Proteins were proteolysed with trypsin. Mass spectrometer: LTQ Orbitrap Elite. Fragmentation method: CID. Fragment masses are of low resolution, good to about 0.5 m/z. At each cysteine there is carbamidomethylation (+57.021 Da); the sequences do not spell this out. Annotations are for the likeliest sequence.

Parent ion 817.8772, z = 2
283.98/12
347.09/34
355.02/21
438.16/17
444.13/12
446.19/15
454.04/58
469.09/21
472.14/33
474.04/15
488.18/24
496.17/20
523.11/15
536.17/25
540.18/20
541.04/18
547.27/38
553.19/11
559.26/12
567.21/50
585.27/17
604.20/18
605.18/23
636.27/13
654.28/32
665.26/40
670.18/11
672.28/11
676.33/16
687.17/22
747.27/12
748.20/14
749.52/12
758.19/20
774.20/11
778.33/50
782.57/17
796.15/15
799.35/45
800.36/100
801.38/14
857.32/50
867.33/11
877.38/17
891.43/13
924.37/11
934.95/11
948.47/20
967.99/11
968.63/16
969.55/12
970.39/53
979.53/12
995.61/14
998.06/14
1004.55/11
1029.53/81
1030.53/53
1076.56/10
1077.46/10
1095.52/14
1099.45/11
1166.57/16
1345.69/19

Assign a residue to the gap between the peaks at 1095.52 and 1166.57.
The gap amounts to 71.05; the matching residue is alanine (A) at residue mass 71.04.

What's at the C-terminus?
That is arginine (R).

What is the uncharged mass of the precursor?
M = (m/z − 1.00728) × 2 = 1633.740 Da.

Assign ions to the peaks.
| m/z | ion |
|---|---|
| 283.98 | b3 |
| 469.09 | b5 |
| 523.11 | b6-NH3 |
| 536.17 | y4 |
| 540.18 | b6 |
| 665.26 | y5 |
| 670.18 | b7-NH3 |
| 676.33 | y12++ |
| 687.17 | b7 |
| 758.19 | b8 |
| 778.33 | y6 |
| 857.32 | b9 |
| 877.38 | y7 |
| 948.47 | y8 |
| 970.39 | b10 |
| 1077.46 | y9-H2O |
| 1095.52 | y9 |
| 1099.45 | b11 |
| 1166.57 | y10 |
| 1345.69 | b13 |

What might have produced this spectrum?
#1 (pyro)-QGDNAAM(ox)AVIEFVDR (99%)

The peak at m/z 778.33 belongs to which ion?
You are looking at y6 at m/z 778.33, which corresponds to the last 6 residues (IEFVDR), charge 1+.

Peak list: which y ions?
y4, y5, y6, y7, y8, y9, y10 and y12.

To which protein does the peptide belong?
50S ribosomal protein L17 (rplQ, A0ACD5F8N8, Rhizobium leguminosarum), residues 104 to 118 (not unique: other genes encoding it, 1).